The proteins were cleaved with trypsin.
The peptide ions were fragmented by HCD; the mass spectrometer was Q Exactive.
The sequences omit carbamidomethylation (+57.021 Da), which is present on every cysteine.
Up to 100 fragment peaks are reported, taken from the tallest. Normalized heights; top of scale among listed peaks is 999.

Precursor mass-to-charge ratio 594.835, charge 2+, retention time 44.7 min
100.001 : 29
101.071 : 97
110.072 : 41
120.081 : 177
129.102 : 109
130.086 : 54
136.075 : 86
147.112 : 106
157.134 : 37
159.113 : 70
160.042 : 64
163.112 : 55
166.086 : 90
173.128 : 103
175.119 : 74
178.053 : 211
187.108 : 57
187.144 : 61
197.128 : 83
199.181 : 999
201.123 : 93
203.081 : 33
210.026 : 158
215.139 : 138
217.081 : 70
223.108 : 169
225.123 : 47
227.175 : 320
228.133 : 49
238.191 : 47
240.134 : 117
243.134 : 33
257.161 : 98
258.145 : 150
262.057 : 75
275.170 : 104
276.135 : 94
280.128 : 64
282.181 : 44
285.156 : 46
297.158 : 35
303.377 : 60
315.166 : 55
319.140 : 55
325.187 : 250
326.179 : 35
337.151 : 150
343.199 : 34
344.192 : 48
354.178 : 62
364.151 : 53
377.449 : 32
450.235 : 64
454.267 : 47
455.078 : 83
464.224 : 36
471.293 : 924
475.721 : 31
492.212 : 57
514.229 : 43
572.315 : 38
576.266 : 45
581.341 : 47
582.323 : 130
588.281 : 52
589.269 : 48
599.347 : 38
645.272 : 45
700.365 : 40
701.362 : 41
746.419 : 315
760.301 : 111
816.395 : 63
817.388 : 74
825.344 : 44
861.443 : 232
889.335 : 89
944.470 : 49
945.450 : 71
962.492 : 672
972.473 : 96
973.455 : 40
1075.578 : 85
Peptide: LLTDFQPVQK (0.99)
PTMs: none | Calculated monoisotopic mass: 1187.6550 Da | Explained intensity: 60% | Backbone bonds with an ion: 8 of 9 | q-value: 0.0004
Assigned peaks:
* 147.11 = y1
* 275.17 = y2
* 471.29 = y4
* 599.35 = y5
* 746.42 = y6
* 861.44 = y7
* 962.49 = y8
* 1075.58 = y9
* 227.18 = b2
* 129.10 = y1-H2O
* 130.09 = y1-NH3
* 257.16 = y2-H2O
* 258.15 = y2-NH3
* 454.27 = y4-NH3
* 582.32 = y5-NH3
* 700.37 = b6-H2O
* 199.18 = a2
* 187.14 = int(LT-CO)
* 197.13 = int(PV)
* 215.14 = int(LT)
* 217.08 = int(TD)
* 228.13 = int(VQ)
* 276.14 = int(FQ)
* 325.19 = int(QPV)
* 364.15 = int(TDF)
* 101.07 = immonium Q
* 120.08 = immonium F
Likely interfering peptide: VSLEDMYM[Oxidation]GK/2 at m/z 594.77, with b2 187.11, y4 514.23, y5 645.27, y6 760.30, y7 889.34